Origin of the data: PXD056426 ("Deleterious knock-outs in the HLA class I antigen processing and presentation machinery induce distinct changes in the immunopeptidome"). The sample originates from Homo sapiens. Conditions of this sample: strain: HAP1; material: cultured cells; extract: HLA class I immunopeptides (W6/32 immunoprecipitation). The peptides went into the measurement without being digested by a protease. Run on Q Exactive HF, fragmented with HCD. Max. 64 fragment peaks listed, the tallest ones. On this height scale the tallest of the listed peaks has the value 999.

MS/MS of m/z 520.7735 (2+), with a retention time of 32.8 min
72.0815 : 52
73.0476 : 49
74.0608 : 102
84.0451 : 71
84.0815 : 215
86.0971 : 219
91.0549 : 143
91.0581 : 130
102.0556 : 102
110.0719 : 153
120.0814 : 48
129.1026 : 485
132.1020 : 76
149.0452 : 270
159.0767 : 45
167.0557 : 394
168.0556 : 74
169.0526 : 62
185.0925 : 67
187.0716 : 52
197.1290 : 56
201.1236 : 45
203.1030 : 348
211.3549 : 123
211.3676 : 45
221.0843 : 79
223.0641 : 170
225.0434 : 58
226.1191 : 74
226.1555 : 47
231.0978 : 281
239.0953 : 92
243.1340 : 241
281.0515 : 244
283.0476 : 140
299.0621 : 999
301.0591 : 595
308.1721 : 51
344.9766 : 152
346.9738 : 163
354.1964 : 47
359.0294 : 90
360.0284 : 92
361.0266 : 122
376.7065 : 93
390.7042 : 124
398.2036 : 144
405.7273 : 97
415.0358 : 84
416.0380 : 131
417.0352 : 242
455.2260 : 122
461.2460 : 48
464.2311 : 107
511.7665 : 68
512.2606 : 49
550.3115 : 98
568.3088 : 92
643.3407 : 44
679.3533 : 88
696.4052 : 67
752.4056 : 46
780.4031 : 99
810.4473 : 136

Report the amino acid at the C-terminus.
Leucine or isoleucine (L/I)

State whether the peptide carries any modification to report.
No, none.

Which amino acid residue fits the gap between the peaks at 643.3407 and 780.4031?
That is a gap of 137.0624, so it matches histidine (H) (residue mass 137.0589).

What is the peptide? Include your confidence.
TENKGIHEL
Posterior probability: 99%

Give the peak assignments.
74.0608,a1
84.0451,imm. E-H2O
84.0815,imm. K-NH3
86.0971,imm. L/I
102.0556,imm. E
110.0719,imm. H
132.1020,y1
203.1030,a2
231.0978,b2
243.1340,y2-H2O
308.1721,int GIH
390.7042,b7²⁺
398.2036,y3
405.7273,y7²⁺
455.2260,b8²⁺
461.2460,y8-H2O²⁺
511.7665,p-H2O²⁺
512.2606,p-NH3²⁺
568.3088,y5
643.3407,b6
696.4052,y6
752.4056,a7
780.4031,b7
810.4473,y7

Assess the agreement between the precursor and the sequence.
The m/z calculates to 520.7722, so the error is +2.5 ppm.

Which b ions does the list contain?
b2, b6, b7 and b8.